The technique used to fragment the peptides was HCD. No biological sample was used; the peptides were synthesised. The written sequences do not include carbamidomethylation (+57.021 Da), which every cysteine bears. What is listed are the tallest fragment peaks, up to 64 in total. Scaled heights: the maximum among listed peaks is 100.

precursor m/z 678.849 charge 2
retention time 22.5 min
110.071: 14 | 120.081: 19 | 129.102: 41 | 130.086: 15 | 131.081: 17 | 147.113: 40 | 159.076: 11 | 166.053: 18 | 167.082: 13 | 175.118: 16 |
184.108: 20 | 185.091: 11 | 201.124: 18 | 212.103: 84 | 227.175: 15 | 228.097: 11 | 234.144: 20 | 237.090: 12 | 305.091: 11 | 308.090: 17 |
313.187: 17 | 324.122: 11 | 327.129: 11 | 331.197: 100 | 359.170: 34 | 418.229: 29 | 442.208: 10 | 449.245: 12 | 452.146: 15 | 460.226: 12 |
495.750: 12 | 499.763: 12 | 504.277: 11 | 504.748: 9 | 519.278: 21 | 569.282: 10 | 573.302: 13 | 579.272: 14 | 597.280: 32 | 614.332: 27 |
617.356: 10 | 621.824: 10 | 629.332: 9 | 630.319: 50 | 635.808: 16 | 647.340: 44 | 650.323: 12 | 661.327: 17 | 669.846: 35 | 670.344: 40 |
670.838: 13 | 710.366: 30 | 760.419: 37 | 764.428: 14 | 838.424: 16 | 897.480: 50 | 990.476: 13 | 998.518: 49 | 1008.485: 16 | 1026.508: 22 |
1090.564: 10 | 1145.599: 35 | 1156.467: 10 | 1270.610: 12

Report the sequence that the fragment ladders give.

The uncharged mass of the precursor at m/z 678.849 (2+) is 1355.683 Da.

y ions read from the C-terminal end; the starting point is water plus a proton (19.018):
y1 147.113: +128.095 = K
y2 234.144: +87.031 = S
y3 331.197: +97.053 = P
y4 418.229: +87.032 = S
y5 519.278: +101.049 = T
y6 647.340: +128.062 = Q
y7 760.419: +113.079 = L/I
y8 897.480: +137.061 = H
y9 998.518: +101.038 = T
y10 1145.599: +147.081 = F
Beyond the last y ion, up to the whole peptide (MH+): 211.09 = a mass that would fit N + P

b fragments, read from the N-terminus, starting with one proton (1.007):
b2 212.103: +211.096 = a mass that would fit N + P
b3 359.170: +147.067 = F
b4 460.226: +101.056 = T
b5 597.280: +137.054 = H
b6 710.366: +113.086 = L/I
b7 838.424: +128.058 = Q
b9 1026.508: +188.084 = a mass that would fit S + T
Whole peptide (MH+, less water) minus the last b ion: 312.17 = residues not identified by this step

The steps fix [211.096]FTHLQTSPSK, where a mass stands for residues that they leave open. Each L may be isoleucine.

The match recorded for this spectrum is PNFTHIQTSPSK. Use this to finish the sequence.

211.096 Da is PN, whose residues add up to 211.096.
Calculated mass 1355.683 Da; observed 1355.683 Da.

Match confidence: 99%
Identified fragments: 110.071 [immonium H]; 120.081 [immonium F]; 129.102 [y1-H2O]; 130.086 [y1-NH3]; 147.113 [y1]; 167.082 [internal SP-H2O]; 184.108 [a2]; 185.091 [internal SP]; 212.103 [b2]; 234.144 [y2]; 313.187 [y3-H2O]; 331.197 [y3]; 359.170 [b3]; 418.229 [y4]; 442.208 [b4-H2O]; 449.245 [y8^2]; 460.226 [b4]; 499.763 [y9^2]; 504.748 [b9-H2O^2]; 519.278 [y5]; 569.282 [a5]; 573.302 [y10^2]; 579.272 [b5-H2O]; 597.280 [b5]; 629.332 [y6-H2O]; 630.319 [y11^2]; 647.340 [y6]; 669.846 [prec-H2O^2]; 670.344 [prec-NH3^2]; 710.366 [b6]; 760.419 [y7]; 838.424 [b7]; 897.480 [y8]; 998.518 [y9]; 1008.485 [b9-H2O]; 1026.508 [b9]; 1145.599 [y10]